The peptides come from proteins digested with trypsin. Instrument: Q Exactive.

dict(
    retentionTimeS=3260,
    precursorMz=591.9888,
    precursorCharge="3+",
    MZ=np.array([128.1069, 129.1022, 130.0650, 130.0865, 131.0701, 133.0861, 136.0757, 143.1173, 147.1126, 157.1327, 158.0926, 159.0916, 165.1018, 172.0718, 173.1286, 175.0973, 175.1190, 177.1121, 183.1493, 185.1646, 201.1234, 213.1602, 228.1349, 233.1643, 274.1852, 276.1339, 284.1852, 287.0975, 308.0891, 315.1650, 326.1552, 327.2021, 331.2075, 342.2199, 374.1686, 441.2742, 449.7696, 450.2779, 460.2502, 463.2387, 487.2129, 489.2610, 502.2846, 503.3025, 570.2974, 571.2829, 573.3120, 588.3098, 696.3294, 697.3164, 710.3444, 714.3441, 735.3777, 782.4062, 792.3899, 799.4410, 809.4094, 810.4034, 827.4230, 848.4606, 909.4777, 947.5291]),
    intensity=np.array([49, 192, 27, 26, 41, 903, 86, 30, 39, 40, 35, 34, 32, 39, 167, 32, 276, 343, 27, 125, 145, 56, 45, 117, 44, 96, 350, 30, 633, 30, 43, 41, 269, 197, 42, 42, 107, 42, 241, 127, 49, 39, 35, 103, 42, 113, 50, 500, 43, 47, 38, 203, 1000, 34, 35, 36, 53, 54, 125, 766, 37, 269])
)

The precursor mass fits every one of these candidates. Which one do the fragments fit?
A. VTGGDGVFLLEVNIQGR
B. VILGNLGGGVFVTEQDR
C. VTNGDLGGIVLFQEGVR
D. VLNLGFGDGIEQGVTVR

Answer: C (VTNGDLGGIVLFQEGVR). The matched b and y ions number 4 for A, 2 for B, 13 for C and 4 for D.

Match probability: 0.99
Peak labels: y1-NH3 158.09, int(NG) 172.07, a2 173.13, y1 175.12, int(IV-CO) 185.16, b2 201.12, int(IV) 213.16, int(LGG) 228.13, y2 274.19, int(FQ) 276.13, int(NGD) 287.10, b3 315.17, int(GGIV) 327.20, y3 331.21, y4 460.25, b5 487.21, y5-H2O 570.30, y5-NH3 571.28, y5 588.31, b8-H2O 696.33, b8-NH3 697.32, b8 714.34, y6 735.38, b9-H2O 809.41, b9-NH3 810.40, b9 827.42, y7 848.46, y8 947.53